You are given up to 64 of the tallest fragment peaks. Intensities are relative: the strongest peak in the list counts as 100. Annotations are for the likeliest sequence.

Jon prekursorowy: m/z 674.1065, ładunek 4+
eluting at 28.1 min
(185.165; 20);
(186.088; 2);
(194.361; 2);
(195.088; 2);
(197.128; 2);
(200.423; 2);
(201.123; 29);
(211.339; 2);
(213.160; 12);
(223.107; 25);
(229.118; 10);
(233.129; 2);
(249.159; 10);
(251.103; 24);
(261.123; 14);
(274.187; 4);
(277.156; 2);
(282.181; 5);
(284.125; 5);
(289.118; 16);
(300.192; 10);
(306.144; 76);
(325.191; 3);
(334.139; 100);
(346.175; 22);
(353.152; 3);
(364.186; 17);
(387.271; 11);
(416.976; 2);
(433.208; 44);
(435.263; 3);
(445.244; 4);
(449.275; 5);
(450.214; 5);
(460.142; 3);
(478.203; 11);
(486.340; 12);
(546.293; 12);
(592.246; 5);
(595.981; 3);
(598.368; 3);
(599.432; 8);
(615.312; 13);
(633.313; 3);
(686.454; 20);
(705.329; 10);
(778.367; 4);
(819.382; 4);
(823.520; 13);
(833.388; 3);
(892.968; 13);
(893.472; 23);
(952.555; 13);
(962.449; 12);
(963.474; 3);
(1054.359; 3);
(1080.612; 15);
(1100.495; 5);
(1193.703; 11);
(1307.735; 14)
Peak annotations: y(2) 274.19, y(3) 387.27, y(4) 486.34, y(5) 599.43, y(6) 686.45, y(7) 823.52, y(8) 952.56, y(9) 1080.61, y(10) 1193.70, y(11) 1307.74, y(16)^2 892.97, b(2) 334.14, b(3) 433.21, b(4) 546.29, b(5)-H2O 615.31, b(6)-H2O 778.37, a(2) 306.14, int. VI-CO 185.17, int. GH 195.09, int. IS 201.12, int. VI 213.16, int. SY-CO 223.11, int. EV 229.12, int. YI-CO 249.16, int. SY 251.10, int. YI 277.16, int. VIS-H2O 282.18, int. PGE 284.13, int. VIS 300.19, int. ISY-H2O 346.18, int. ISY 364.19, int. PGEGH 478.20, int. PGEGHN 592.25, y(16)^2 iso1 893.47
Proposed sequence: [Carbamidomethyl]-FEVISYIPGEGHNLQEHSIVLVR [75%]
Precursor neutral mass: 2692.397 Da

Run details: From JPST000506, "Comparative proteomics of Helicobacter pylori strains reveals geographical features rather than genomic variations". Experimental condition: organism: Helicobacter pylori. Protein cleavage by trypsin.